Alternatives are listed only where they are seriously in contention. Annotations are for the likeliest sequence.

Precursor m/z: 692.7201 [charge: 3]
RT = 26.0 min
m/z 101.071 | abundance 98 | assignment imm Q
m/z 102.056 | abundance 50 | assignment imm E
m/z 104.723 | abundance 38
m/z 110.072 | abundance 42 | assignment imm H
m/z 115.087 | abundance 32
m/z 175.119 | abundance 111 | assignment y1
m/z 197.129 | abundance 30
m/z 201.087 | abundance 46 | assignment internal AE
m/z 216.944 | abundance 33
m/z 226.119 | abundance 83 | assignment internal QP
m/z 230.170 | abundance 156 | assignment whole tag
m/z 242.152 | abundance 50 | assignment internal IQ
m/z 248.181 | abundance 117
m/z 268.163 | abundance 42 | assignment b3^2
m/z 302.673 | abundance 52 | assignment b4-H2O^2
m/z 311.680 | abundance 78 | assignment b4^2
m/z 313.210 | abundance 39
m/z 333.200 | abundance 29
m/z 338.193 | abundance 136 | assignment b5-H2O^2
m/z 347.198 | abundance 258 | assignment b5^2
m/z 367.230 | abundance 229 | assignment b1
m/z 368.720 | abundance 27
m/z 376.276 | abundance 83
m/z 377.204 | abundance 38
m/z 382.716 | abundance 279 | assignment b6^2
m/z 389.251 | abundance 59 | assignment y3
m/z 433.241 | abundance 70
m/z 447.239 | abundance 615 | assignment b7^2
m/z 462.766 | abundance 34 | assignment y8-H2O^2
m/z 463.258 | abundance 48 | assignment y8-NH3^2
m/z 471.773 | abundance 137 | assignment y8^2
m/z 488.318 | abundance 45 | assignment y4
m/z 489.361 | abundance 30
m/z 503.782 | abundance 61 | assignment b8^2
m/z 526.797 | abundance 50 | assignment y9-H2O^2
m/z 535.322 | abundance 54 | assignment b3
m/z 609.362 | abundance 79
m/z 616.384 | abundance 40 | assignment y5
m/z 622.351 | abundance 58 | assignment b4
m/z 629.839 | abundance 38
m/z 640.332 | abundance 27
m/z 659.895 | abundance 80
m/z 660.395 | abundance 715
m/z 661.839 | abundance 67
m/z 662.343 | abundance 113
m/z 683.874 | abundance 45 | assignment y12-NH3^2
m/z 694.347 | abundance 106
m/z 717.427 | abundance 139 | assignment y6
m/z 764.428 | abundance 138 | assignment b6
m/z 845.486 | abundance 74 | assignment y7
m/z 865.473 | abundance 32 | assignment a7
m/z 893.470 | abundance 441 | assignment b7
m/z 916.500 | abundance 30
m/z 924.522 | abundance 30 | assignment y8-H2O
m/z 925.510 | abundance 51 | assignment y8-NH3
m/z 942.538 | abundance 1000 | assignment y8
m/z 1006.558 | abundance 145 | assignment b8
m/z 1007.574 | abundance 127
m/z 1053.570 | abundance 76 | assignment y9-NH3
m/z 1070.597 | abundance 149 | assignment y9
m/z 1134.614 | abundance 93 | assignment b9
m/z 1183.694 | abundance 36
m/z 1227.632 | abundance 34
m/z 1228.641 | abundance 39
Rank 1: (tmt)-HPASAAEIQPQTQVTLR
Probability correct: 99%
PTMs: a TMT 6/10/11-plex tag on the N-terminus; Mass error: +2.8 ppm; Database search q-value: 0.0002; Observed mass: 2075.138 Da

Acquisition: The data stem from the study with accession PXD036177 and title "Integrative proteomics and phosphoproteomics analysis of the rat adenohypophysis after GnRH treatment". The sample was obtained from Rattus norvegicus. Protease for the digest: trypsin. Mass spectrometer Q Exactive HF, fragmentation HCD.